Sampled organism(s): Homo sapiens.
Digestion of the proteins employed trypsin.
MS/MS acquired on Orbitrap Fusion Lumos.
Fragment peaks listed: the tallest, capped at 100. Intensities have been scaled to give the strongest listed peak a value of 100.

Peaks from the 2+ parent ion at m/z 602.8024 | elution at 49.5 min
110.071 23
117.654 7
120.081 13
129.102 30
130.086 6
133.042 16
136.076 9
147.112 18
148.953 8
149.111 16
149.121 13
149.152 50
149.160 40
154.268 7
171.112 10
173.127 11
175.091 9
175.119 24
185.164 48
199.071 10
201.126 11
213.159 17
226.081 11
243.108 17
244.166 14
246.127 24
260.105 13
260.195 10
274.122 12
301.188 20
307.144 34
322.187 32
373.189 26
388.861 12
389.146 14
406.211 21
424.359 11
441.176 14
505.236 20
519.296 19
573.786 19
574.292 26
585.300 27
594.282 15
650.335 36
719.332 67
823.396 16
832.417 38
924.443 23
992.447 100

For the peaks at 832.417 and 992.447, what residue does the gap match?
Between the peaks lies a gap of 160.030, matching cysteine (C) with carbamidomethylation, for which the residue mass is 160.031.

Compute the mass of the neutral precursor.
1203.590 Da, which is the difference m/z − 1.00728 multiplied by 2.

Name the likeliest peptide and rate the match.
LVC[Carbamidomethyl]LDVSENR
P(correct): 99%

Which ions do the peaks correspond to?
992.447 -> y8, 719.332 -> y6, 185.164 -> a2, 832.417 -> y7, 373.189 -> b3, 175.119 -> y1, 505.236 -> y4, 213.159 -> b2, 133.042 -> immonium C(cam), 389.146 -> internal-C[Carbamidomethyl]LD

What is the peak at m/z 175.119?
Ion y1 is the peak at m/z 175.119: the last residue (R), charge 1+.

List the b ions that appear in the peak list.
b2 and b3.

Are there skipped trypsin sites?
No missed sites.

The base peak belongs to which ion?
mz=992.447; ion=y8; description=the last 8 residues (CLDVSENR), charge 1+